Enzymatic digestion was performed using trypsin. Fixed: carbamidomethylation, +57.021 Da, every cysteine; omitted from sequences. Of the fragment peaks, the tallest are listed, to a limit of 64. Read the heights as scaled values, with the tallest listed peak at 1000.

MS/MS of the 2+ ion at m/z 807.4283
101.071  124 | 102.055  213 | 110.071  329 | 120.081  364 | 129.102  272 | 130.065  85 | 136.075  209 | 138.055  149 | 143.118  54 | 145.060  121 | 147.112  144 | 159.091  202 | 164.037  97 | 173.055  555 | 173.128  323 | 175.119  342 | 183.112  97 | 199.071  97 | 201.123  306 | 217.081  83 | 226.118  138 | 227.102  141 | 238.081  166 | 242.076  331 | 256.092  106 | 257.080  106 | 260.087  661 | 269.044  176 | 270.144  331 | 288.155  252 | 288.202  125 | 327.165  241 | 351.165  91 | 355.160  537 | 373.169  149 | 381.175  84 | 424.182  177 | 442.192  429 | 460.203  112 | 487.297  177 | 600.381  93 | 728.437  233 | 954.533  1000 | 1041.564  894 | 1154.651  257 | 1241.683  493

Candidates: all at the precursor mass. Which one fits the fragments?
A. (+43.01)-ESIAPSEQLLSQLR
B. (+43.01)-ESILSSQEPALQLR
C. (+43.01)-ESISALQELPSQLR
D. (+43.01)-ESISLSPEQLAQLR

D ((+43.01)-ESISLSPEQLAQLR). b and y ions that find a matching peak: 6 for A, 9 for B, 8 for C and 13 for D.

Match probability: 90%
What each peak is:
101.071: imm Q
102.055: imm E
145.060: a1
173.055: b1
173.128: internal SI-CO
175.119: y1
183.112: internal SI-H2O
201.123: internal SI
227.102: internal PE
242.076: b2-H2O
260.087: b2
270.144: internal SIS-H2O
288.155: internal SIS
288.202: y2
355.160: b3-H2O
373.169: b3
442.192: b4-H2O
460.203: b4
487.297: y4
600.381: y5
728.437: y6
954.533: y8
1041.564: y9
1154.651: y10
1241.683: y11